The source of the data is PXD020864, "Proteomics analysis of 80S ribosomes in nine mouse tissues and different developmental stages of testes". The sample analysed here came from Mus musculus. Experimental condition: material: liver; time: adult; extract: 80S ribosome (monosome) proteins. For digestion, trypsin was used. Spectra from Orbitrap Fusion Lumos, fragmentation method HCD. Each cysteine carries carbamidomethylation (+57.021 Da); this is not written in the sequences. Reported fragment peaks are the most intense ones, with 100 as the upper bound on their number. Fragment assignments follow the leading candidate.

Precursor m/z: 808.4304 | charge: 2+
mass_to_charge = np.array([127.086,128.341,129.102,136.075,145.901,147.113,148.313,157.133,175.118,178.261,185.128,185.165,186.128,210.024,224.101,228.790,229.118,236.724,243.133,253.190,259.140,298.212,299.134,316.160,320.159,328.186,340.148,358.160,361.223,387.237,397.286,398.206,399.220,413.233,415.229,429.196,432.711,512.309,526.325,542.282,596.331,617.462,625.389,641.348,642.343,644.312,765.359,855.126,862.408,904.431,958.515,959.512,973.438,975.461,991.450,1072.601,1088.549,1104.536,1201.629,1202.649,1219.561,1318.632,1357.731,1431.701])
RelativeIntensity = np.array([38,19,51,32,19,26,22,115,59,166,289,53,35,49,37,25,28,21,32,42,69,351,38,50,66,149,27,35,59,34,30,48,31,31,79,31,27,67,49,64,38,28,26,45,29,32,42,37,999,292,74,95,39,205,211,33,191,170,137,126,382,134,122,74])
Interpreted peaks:
* 298.212 = ILA internal
* 904.431 = y7
* 975.461 = y8
* 1088.549 = y9
* 1201.629 = y10
* 1357.731 = y12
* 415.229 = b4
* 259.140 = b2
* 175.118 = y1
* 316.160 = b3
* 398.206 = b4-NH3
* 299.134 = b3-NH3
* 387.237 = a4
* 136.075 = immonium Y
* 644.312 = y5
* 642.343 = y11-NH3^2
Candidate: (+43.01)-SKGVILAPYGPEWR
Certainty: uncertain, 50%
Next best: SK(+43.01)GVILAPYGPEWR (outside chance, 30%); anything else (outside chance, 20%)
Localization is not certain.
Protein: Cytochrome P450 2D26 (Cyp2d26, Q8CIM7)
Protein's organism: Mus musculus
Precursor neutral mass: 1614.846 Da